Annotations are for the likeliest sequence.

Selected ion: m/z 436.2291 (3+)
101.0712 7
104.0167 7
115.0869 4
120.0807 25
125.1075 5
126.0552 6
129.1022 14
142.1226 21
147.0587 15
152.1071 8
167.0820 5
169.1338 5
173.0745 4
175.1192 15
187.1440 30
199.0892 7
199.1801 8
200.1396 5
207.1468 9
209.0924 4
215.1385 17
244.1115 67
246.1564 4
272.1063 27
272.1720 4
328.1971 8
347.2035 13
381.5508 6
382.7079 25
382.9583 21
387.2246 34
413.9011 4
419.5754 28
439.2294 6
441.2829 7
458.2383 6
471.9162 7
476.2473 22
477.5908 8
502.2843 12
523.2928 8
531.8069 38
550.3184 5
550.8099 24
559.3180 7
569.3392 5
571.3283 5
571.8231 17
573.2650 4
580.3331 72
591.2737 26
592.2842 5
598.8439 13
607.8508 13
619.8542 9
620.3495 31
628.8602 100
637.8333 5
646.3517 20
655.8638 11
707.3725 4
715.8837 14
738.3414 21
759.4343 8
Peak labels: y1 (175.1192) | y2 (246.1564) | y3 (347.2035) | y4 (476.2473) | y5 (591.2737) | y6 (738.3414) | b2 (200.1396) | b3 (328.1971) | b4 (441.2829) | b5 (569.3392) | y4-H2O (458.2383) | y5-H2O (573.2650) | imm(Q) (101.0712) | imm(F) (120.0807)
Peptide matches:
1) AKQIQFDETAR - 99%
Molecular formula: C56H91N17O19 | Theoretical neutral mass: 1305.6677 Da | Mass error: -1.7 ppm | Backbone bonds with an ion: 9 of 10 | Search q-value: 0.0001 | Protein match: Chaperonin GroEL (groEL, B2UKV8) | Residues: 2-12 | Organism: Akkermansia muciniphila | Observed mass: 1305.665 Da

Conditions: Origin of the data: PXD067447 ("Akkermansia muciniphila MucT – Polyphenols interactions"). The sample material stems from Akkermansia muciniphila ATCC BAA-835. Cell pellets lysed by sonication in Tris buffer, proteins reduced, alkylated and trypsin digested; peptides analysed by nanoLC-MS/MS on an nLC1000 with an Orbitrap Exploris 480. Conditions of this sample: strain: MucT (ATCC BAA-835); material: cells; medium: basal medium; treatment: vehicle control; time: 12 h. Peptides were produced with trypsin as the protease. Spectra were recorded on Orbitrap Exploris 480 using HCD fragmentation.